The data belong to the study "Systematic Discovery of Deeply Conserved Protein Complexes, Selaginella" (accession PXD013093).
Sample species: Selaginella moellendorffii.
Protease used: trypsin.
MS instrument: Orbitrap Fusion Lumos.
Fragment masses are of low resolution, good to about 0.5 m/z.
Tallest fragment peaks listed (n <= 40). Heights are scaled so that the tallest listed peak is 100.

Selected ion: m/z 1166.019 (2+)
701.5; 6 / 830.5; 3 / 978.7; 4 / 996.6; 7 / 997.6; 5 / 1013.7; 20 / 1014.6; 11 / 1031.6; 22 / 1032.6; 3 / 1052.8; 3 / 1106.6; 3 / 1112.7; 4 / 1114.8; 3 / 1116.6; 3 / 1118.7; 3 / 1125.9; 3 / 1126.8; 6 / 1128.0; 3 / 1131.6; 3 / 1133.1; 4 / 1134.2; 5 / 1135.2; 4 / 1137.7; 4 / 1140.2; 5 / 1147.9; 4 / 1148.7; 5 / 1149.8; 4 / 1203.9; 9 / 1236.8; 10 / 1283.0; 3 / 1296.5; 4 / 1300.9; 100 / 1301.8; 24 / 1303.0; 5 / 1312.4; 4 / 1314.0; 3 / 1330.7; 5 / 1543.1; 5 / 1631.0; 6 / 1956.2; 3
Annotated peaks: 701.5 [y6], 1106.6 [y9 +M(+15.99)EE], 1203.9 [y10 +P], 1300.9 [y11 +P], 1543.1 [y14 +NGA], 1031.6 [b11], 1631.0 [b16], 1956.2 [b19 +PVE], 1283.0 [y11-H2O], 1013.7 [b11-H2O], 1014.6 [b11-H2O M+1], 1032.6 [b11 M+1], 1301.8 [y11 M+1]
Sequence: VESAEGTDNGAPPM(+15.99)EEPVETQK, probability 90%
PTMs: oxidation on M14
Elemental formula: C95H151N25O41S
Theoretical neutral mass: 2330.0220 Da
Explained intensity: 65%
Cleavages seen: 6 of 21
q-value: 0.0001
Observed mass: 2330.023 Da